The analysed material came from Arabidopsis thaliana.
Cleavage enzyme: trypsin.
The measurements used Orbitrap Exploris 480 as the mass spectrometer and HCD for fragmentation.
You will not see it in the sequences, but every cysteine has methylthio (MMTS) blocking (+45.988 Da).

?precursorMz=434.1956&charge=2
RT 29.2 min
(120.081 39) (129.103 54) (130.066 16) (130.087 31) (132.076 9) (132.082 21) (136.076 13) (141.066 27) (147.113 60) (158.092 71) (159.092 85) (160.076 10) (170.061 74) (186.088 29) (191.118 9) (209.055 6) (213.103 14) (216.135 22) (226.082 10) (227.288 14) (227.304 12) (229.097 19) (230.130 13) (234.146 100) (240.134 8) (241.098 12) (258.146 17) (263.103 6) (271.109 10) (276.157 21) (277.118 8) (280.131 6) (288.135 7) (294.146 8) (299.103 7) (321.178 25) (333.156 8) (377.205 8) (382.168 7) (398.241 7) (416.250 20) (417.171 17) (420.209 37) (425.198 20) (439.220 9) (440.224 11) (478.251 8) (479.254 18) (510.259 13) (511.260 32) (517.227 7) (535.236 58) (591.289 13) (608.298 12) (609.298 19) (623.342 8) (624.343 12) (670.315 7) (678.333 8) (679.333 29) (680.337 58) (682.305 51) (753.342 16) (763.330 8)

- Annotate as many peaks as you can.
  y1 +K = 147.11; y2 +S = 234.15; y4 +GE = 420.21; y5 +D = 535.24; y6 +F = 682.31; y7 +A = 753.34; b2 +NA = 186.09; b3 +F = 333.16; y1-H2O = 129.10; y1-NH3 = 130.09; y2-H2O = 216.14; y5-H2O = 517.23; a2 = 158.09; immonium F = 120.08

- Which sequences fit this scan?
  1) NAFDGESK 0.99

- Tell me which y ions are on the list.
  y1, y2, y4, y5, y6 and y7.

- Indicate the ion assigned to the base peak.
  m/z 234.146 represents y2, namely the last 2 residues (SK), charge 1+.